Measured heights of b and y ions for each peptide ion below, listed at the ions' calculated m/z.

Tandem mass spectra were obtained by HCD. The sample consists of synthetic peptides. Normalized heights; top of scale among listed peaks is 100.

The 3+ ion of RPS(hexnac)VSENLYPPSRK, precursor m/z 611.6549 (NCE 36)
<pre>
1249.606 [5.0] b_9
1086.543 [27.0] b_8
973.458 [38.0] b_7
859.416 [5.0] b_6
747.415 [15.0] y_6
584.352 [100.0] y_5
543.775 [2.0] b_8++
487.299 [21.0] y_4
390.246 [1.0] y_3
374.211 [2.0] y_6++
292.679 [24.0] y_5++
254.161 [2.0] b_2
147.113 [2.0] y_1
</pre>

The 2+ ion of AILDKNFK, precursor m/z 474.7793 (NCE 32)
<pre>
877.514 [3.0] y_7
764.430 [100.0] y_6
655.377 [2.0] b_6
651.346 [50.0] y_5
536.319 [27.0] y_4
439.261 [13.0] y_7++
408.224 [26.0] y_3
382.719 [21.0] y_6++
326.177 [3.0] y_5++
298.213 [3.0] b_3
294.181 [9.0] y_2
185.128 [33.0] b_2
147.113 [9.0] y_1
</pre>

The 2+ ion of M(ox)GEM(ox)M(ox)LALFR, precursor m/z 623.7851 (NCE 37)
<pre>
1099.527 [2.0] y_9
913.463 [6.0] y_7
766.428 [17.0] y_6
628.178 [2.0] b_5
619.393 [63.0] y_5
550.267 [2.0] y_9++
506.309 [100.0] y_4
481.142 [5.0] b_4
457.235 [3.0] y_7++
435.271 [54.0] y_3
383.718 [2.0] y_6++
334.107 [28.0] b_3
322.187 [45.0] y_2
205.064 [36.0] b_2
175.119 [49.0] y_1
</pre>

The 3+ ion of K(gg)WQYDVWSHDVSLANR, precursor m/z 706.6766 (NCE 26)
<pre>
1207.553 [6.0] b_8
1184.581 [8.0] y_10
1120.521 [6.0] b_7
998.501 [24.0] y_9
938.442 [44.0] y_15++
934.442 [18.0] b_6
911.469 [18.0] y_8
845.403 [100.0] y_14++
835.373 [13.0] b_5
823.373 [3.0] b_12++
781.373 [62.0] y_13++
779.857 [11.0] b_11++
774.410 [37.0] y_7
730.323 [15.0] b_10++
720.346 [6.0] b_4
699.842 [28.0] y_12++
672.810 [7.0] b_9++
659.383 [18.0] y_6
642.328 [41.0] y_11++
592.794 [25.0] y_10++
560.315 [24.0] y_5
557.283 [22.0] b_3
499.754 [22.0] y_9++
473.283 [5.0] y_4
456.238 [24.0] y_8++
429.224 [33.0] b_2
360.199 [6.0] y_3
289.162 [3.0] y_2
175.119 [8.0] y_1
</pre>

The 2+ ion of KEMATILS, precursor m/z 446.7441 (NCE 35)
<pre>
787.438 [8.0] b_7
674.354 [100.0] b_6
561.270 [48.0] b_5
460.222 [15.0] b_4
389.185 [10.0] b_3
281.139 [3.0] b_5++
258.145 [16.0] b_2
219.134 [61.0] y_2
106.050 [83.0] y_1
</pre>

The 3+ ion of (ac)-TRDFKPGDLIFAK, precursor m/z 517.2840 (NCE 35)
<pre>
1072.542 [3.0] b_9
959.458 [7.0] b_8
860.488 [46.0] y_8
844.431 [2.0] b_7
763.435 [36.0] y_7
706.413 [9.0] y_6
702.370 [2.0] b_12++
690.357 [96.0] b_5
666.851 [3.0] b_11++
593.317 [20.0] b_10++
591.386 [14.0] y_5
568.329 [2.0] y_10++
562.262 [59.0] b_4
536.775 [40.0] b_9++
494.795 [3.0] y_9++
480.233 [25.0] b_8++
478.302 [13.0] y_4
430.747 [69.0] y_8++
422.719 [6.0] b_7++
415.194 [100.0] b_3
394.208 [16.0] b_6++
365.218 [41.0] y_3
345.682 [1.0] b_5++
300.167 [11.0] b_2
218.150 [29.0] y_2
183.113 [1.0] y_3++
147.113 [46.0] y_1
</pre>

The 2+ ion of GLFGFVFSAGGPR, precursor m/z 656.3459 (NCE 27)
<pre>
1141.579 [13.0] y_11
994.510 [55.0] y_10
937.489 [26.0] y_9
790.421 [74.0] y_8
768.408 [2.0] b_7
691.352 [100.0] y_7
621.340 [10.0] b_6
571.293 [11.0] y_11++
544.284 [33.0] y_6
522.271 [12.0] b_5
469.248 [3.0] y_9++
457.252 [11.0] y_5
386.215 [12.0] y_4
375.203 [14.0] b_4
329.193 [5.0] y_3
318.181 [8.0] b_3
272.172 [2.0] y_2
171.113 [7.0] b_2
</pre>

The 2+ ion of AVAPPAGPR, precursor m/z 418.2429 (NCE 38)
<pre>
665.373 [38.0] y_7
594.336 [51.0] y_6
497.283 [100.0] y_5
400.230 [14.0] y_4
329.193 [6.0] y_3
297.672 [30.0] y_6++
272.172 [2.0] y_2
249.145 [26.0] y_5++
242.150 [3.0] b_3
175.119 [2.0] y_1
171.113 [38.0] b_2
</pre>

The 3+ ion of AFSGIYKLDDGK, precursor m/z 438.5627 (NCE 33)
<pre>
1095.568 [5.0] y_10
1008.536 [9.0] y_9
951.515 [5.0] y_8
838.430 [83.0] y_7
675.367 [51.0] y_6
621.822 [11.0] y_11++
548.288 [72.0] y_10++
547.272 [73.0] y_5
504.772 [26.0] y_9++
476.261 [10.0] y_8++
434.188 [33.0] y_4
419.719 [23.0] y_7++
338.187 [8.0] y_6++
319.161 [43.0] y_3
306.145 [2.0] b_3
219.113 [31.0] b_2
204.134 [100.0] y_2
147.113 [19.0] y_1
</pre>

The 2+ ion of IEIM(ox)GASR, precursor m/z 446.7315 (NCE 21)
<pre>
779.372 [29.0] y_7
650.329 [100.0] y_6
631.312 [1.0] b_6
537.245 [44.0] y_5
503.253 [7.0] b_4
390.210 [29.0] y_4
356.218 [11.0] b_3
333.188 [2.0] y_3
325.668 [73.0] y_6++
269.126 [2.0] y_5++
262.151 [5.0] y_2
243.134 [88.0] b_2
175.119 [2.0] y_1
</pre>

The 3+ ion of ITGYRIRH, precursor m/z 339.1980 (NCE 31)
<pre>
591.325 [3.0] b_5
451.751 [100.0] y_7++
425.262 [5.0] y_3
401.228 [26.0] y_6++
372.717 [2.0] y_5++
312.178 [2.0] y_2
215.139 [3.0] b_2
156.077 [17.0] y_1
</pre>

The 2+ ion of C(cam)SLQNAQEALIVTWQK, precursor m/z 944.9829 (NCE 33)
<pre>
1528.812 [8.0] y_13
1400.753 [24.0] y_12
1286.710 [19.0] y_11
1228.599 [1.0] b_11
1215.673 [25.0] y_10
1115.515 [4.0] b_10
1087.615 [26.0] y_9
1002.431 [5.0] b_9
958.572 [25.0] y_8
931.394 [3.0] b_8
887.535 [19.0] y_7
802.351 [3.0] b_7
774.451 [34.0] y_6
674.293 [13.0] b_6
661.367 [71.0] y_5
603.255 [9.0] b_5
562.298 [100.0] y_4
489.213 [22.0] b_4
461.251 [46.0] y_3
361.154 [53.0] b_3
275.171 [33.0] y_2
248.070 [61.0] b_2
147.113 [9.0] y_1
</pre>

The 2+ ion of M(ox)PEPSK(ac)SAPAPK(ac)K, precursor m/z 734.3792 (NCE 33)
<pre>
1223.663 [11.0] y_11
1094.620 [100.0] y_10
1054.487 [9.0] b_10
910.536 [6.0] y_8
886.398 [6.0] b_8
740.430 [23.0] y_7
660.862 [15.0] y_12++
653.398 [15.0] y_6
582.361 [50.0] y_5
547.814 [58.0] y_10++
414.271 [88.0] y_3
374.138 [41.0] b_3
317.218 [8.0] y_2
245.095 [39.0] b_2
147.113 [6.0] y_1
</pre>

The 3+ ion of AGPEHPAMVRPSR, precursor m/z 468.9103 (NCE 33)
<pre>
913.504 [3.0] y_8
667.343 [4.0] y_12++
638.833 [9.0] y_11++
590.306 [20.0] y_10++
525.785 [41.0] y_9++
492.220 [3.0] b_5
457.255 [100.0] y_8++
408.729 [3.0] y_7++
359.204 [4.0] y_3
226.119 [5.0] b_3
175.119 [3.0] y_1
129.066 [3.0] b_2
</pre>